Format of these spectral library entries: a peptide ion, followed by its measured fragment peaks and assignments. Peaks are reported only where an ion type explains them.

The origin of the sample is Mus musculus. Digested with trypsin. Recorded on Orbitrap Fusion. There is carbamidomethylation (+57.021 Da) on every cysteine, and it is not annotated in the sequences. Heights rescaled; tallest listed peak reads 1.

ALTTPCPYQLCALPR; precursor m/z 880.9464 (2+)
157.133 0.214 (a2)
185.129 0.156 (b2)
230.095 0.138 (int. PC-CO)
258.091 0.332 (int. PC)
268.166 0.184 (b3-H2O)
272.170 0.158 (y2)
286.177 0.128 (b3)
369.217 0.185 (b4-H2O)
559.303 0.118 (y9++)
639.312 0.148 (y10++)
687.843 0.184 (y11++)
729.407 0.113 (y6)
857.471 0.126 (y7)
1020.535 0.114 (y8)
1117.581 0.908 (y9)
1277.606 0.215 (y10)
1374.666 1.000 (y11)
Reliability: very high

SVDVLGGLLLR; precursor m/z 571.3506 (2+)
159.113 0.762 (a2)
175.120 0.170 (y1)
187.107 0.428 (b2)
302.134 0.552 (b3)
628.415 1.000 (y6)
741.504 0.870 (y7)
840.575 0.145 (y8)
955.592 0.618 (y9)
Reliability: very high

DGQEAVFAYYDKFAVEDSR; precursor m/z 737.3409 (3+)
120.080 0.204 (imm F)
136.075 0.403 (imm Y)
173.055 0.302 (b2)
175.119 0.248 (y1)
262.151 1.000 (y2)
605.289 0.327 (y5)
676.327 0.391 (y6)
696.831 0.248 (y11++)
805.879 0.280 (y13++)
806.374 0.767 (y7-NH3)
823.398 0.376 (y7)
890.932 0.215 (y15++)
891.436 0.381 (y15++ 13C)
1229.581 0.325 (y10)
1230.582 0.333 (y10 13C)
Reliability: very high